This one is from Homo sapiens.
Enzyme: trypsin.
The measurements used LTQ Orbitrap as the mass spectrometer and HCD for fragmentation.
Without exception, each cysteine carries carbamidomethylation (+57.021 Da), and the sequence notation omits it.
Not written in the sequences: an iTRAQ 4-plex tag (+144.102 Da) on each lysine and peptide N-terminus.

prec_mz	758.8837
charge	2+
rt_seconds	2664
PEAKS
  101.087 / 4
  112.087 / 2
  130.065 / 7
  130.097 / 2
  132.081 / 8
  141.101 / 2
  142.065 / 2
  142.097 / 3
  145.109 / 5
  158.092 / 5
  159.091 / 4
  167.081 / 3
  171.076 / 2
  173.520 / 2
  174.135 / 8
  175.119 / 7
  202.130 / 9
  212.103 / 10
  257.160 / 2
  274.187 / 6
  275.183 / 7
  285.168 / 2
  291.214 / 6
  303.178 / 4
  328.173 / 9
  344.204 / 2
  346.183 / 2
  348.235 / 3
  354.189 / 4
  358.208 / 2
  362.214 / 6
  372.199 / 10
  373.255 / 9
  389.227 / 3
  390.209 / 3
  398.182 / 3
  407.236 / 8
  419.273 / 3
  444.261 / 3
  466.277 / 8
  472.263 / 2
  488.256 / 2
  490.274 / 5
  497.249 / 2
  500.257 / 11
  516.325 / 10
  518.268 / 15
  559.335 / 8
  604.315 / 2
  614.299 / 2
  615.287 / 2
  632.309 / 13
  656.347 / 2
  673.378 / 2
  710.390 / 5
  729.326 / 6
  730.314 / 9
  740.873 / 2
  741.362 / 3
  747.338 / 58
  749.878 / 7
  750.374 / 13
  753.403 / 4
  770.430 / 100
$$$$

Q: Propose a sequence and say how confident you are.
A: {"GTSQNDPNWVVR": "99%"}

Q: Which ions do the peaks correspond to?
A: immonium R-NH3 112.087, cleaved tag 145.109, y(1)-NH3 158.092, immonium W 159.091, a(1) 174.135, y(1) 175.119, b(1) 202.130, int(PN) 212.103, y(2)-NH3 257.160, y(2) 274.187, a(2) 275.183, b(2)-H2O 285.168, b(2) 303.178, a(3) 362.214, b(3)-H2O 372.199, y(3) 373.255, b(3) 390.209, int(PNW) 398.182, a(4) 490.274, int(PNWV) 497.249, y(8)++ 500.257, b(4) 518.268, y(4) 559.335, a(5) 604.315, b(5)-H2O 614.299, b(5)-NH3 615.287, b(5) 632.309, y(5)-NH3 656.347, y(5) 673.378, b(6)-H2O 729.326, b(6)-NH3 730.314, b(6) 747.338, p-H2O++ 749.878, p-NH3++ 750.374, y(6)-NH3 753.403, y(6) 770.430

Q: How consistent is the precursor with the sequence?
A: The error is -1.5 ppm, given a calculated m/z of 758.8849.

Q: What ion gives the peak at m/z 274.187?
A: The peak at m/z 274.187 is y(2): the last 2 residues (VR), charge 1+.

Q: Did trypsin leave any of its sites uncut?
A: It has none.

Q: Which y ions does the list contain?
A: y1, y2, y3, y4, y5, y6 and y8.